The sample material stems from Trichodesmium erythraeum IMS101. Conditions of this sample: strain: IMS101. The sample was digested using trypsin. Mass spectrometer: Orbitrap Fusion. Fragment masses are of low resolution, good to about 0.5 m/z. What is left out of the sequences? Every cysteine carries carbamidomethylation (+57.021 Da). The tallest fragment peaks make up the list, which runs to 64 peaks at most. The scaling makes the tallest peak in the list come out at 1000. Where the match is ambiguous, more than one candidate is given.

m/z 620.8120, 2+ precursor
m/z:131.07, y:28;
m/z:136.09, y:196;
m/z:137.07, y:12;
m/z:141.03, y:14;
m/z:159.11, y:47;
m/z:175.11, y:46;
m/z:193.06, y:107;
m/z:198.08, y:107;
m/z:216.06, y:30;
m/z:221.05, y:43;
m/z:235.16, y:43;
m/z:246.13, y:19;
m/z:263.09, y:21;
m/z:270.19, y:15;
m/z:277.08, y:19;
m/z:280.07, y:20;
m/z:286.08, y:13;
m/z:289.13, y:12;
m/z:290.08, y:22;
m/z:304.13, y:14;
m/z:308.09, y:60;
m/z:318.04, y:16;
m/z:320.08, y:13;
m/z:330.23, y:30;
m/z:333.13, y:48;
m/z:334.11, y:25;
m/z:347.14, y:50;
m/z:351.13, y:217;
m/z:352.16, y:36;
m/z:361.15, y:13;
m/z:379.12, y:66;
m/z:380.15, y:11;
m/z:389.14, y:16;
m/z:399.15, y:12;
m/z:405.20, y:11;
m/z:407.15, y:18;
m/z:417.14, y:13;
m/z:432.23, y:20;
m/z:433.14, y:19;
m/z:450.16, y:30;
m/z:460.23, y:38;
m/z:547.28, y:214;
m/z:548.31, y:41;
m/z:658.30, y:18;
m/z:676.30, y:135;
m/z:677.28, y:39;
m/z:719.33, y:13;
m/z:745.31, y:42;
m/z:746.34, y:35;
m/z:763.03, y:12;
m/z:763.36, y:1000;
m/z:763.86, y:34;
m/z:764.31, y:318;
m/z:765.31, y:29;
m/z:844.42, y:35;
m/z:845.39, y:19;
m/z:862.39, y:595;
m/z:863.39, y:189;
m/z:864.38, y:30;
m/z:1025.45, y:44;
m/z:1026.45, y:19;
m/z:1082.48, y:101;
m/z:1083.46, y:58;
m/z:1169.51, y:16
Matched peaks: {"131.07": "a2", "136.09": "imm(Y)", "159.11": "b2", "175.11": "y1", "198.08": "b3-H2O", "216.06": "b3", "246.13": "y2", "347.14": "y3", "351.13": "a4", "379.12": "b4", "380.15": "b4 isotope", "450.16": "a5", "547.28": "y5", "548.31": "y5 isotope", "676.30": "y6", "677.28": "y6 isotope", "745.31": "y7-H2O", "763.36": "y7", "844.42": "y8-H2O", "862.39": "y8", "863.39": "y8 isotope", "1025.45": "y9", "1026.45": "y9 isotope", "1082.48": "y10", "1083.46": "y10 isotope"}
Leading candidate: ASGYVSESITAR 0.99
Mods: none; Chemical formula: C52H85N15O20; Calculated mass: 1239.6095 Da; Error: -0.1 ppm; Intensity explained: 73%; Bonds covered: 9 of 11; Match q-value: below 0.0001; Organism: Trichodesmium erythraeum; Order taken from the database: A1-S2, S8-I9